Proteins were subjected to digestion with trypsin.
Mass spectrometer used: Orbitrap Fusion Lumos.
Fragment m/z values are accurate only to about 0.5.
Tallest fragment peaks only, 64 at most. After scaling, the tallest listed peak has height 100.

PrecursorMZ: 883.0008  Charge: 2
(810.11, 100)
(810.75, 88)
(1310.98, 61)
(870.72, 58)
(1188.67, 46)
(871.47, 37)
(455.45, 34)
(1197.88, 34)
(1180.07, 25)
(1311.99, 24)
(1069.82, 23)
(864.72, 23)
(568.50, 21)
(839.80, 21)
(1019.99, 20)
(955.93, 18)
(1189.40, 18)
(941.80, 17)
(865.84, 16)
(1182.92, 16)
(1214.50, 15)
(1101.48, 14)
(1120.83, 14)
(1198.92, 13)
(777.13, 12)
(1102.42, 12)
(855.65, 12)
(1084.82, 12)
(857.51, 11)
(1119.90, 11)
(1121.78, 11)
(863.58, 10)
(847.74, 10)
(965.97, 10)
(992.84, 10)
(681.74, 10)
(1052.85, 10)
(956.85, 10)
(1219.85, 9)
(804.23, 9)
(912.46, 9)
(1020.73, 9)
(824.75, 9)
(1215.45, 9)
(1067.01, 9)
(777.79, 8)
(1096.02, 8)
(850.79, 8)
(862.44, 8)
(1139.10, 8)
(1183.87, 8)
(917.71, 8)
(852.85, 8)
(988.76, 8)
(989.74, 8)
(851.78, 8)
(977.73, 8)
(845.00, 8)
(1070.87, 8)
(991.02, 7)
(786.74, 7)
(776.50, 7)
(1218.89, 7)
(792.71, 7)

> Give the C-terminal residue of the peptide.
Residue: lysine (K).

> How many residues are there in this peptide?
16 residues long.

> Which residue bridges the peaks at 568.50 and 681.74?
The gap comes to 113.24. The residue that fits is leucine or isoleucine (L/I), residue mass 113.08.

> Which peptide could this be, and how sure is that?
LVLEGALQMEIIPNPK
Probability: 99%
Alternatives: none

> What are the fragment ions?
455.45 [y4 or b4], 568.50 [y5], 681.74 [y6], 777.13 [y14^2+], 792.71 [y7-H2O], 810.75 [y7], 824.75 [b8], 941.80 [y8], 955.93 [b9], 956.85 [b9 13C], 1069.82 [y9], 1070.87 [y9 13C], 1084.82 [b10], 1182.92 [y10], 1183.87 [y10 13C], 1197.88 [b11], 1198.92 [b11 13C], 1310.98 [y12], 1311.99 [y12 13C]

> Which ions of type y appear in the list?
y5, y6, y7, y8, y9, y10, y12 and y14.

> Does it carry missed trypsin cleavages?
No site was missed.

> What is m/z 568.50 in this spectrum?
m/z 568.50, ion y5, the last 5 residues (IPNPK), charge 1+.

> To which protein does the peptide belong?
UTP--glucose-1-phosphate uridylyltransferase (SELMODRAFT_174313, D8RTW0), residues 311 to 326 (shared; other genes: 1).